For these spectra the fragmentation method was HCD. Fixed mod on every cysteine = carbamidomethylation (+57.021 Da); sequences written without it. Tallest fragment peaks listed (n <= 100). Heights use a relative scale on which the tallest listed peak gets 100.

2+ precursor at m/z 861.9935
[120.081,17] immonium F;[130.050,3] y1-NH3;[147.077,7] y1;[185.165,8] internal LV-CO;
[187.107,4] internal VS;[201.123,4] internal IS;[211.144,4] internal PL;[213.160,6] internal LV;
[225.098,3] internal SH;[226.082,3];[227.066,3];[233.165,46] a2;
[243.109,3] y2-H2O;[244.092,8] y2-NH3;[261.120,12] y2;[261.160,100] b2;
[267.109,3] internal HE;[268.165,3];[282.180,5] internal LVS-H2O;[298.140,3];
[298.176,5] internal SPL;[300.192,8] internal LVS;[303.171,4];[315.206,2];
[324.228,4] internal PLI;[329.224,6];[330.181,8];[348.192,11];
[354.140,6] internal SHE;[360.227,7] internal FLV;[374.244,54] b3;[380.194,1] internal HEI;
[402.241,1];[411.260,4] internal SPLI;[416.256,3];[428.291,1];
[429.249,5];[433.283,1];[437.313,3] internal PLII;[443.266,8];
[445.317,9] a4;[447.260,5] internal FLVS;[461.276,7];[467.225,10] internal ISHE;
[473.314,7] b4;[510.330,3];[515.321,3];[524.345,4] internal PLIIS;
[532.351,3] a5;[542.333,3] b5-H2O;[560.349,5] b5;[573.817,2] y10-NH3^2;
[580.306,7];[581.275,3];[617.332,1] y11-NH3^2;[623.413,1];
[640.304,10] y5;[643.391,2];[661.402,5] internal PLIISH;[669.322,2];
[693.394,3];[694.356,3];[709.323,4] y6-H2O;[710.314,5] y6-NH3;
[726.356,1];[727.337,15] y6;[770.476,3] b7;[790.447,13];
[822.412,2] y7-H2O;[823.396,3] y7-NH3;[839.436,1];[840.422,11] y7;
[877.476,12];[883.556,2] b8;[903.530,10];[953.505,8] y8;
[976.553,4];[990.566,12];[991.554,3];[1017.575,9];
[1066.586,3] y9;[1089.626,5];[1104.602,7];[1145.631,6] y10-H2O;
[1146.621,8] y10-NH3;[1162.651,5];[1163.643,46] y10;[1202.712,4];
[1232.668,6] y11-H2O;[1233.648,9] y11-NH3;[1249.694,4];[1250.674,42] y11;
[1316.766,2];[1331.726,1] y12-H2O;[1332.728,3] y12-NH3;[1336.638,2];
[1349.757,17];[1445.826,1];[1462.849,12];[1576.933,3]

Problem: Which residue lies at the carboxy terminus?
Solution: The residue is glutamine (Q).

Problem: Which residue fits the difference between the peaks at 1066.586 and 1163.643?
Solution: The distance between the peaks is 97.057, which fits the residue mass of proline (P), 97.053.

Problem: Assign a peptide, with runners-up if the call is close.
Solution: LFLVSPLIISHEINQ - near certain

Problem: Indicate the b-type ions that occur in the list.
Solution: b2, b3, b4, b5, b7 and b8.

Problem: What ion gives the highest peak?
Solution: The ion b2 accounts for m/z 261.160: the first 2 residues (LF), charge 1+.

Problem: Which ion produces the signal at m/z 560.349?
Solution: That's b5 at m/z 560.349, in other words the first 5 residues (LFLVS), charge 1+.

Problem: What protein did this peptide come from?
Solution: G protein-activated inward rectifier potassium channel 4 (KCNJ5, P48544), residues 268 to 282; the same sequence is also encoded elsewhere (other genes: 1).